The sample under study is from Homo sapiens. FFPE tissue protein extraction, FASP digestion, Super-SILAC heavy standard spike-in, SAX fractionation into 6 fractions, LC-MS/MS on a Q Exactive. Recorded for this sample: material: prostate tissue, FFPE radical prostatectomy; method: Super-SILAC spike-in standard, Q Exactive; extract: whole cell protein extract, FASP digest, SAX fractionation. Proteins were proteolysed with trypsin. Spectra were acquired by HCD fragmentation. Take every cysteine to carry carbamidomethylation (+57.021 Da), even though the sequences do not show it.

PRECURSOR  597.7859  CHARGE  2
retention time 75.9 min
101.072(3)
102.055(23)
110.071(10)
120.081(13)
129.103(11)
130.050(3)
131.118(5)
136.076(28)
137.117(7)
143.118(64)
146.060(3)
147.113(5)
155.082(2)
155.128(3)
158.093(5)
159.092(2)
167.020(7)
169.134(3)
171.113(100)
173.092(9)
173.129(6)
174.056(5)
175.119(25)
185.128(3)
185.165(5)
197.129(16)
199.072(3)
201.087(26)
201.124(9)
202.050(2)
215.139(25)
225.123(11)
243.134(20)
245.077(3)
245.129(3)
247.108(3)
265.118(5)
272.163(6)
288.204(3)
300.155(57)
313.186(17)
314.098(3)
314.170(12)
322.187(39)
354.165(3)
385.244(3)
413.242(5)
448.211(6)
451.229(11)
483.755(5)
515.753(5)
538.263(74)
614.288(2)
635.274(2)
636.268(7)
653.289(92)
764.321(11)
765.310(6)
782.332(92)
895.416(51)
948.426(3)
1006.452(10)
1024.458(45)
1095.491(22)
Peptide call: VAELEN[Deamidated]SEFR
P(correct): 99%
Lower-ranked matches: none
Theoretical neutral mass: 1193.5564 Da
Precursor error: +0.7 ppm
Intensity explained: 82%
Bond coverage: 9 of 9
Protein: Lymphocyte function-associated antigen 3 (CD58, P19256)
Protein's organism: Homo sapiens
Order not fixed by the main ion series: none
Interpreted peaks: 171.113 b2; 653.289 y5; 782.332 y6; 538.263 y4; 143.118 a2; 300.155 b3; 895.416 y7; 1024.458 y8; 322.187 y2; 201.087 AE internal; 175.119 y1; 215.139 EL-CO internal; 102.055 immonium E; 1095.491 y9; 243.134 EL internal; 120.081 immonium F; 314.170 AEL internal; 764.321 y6-H2O; 225.123 EL-H2O internal; 451.229 y3; 1006.452 y8-H2O; 173.092 AE-CO internal; 636.268 y5-NH3; 448.211 y7++; 765.310 y6-NH3; 272.163 a3; 413.242 b4; 158.093 y1-NH3; 245.077 EN[Deamidated] internal; 385.244 a4; 635.274 y5-H2O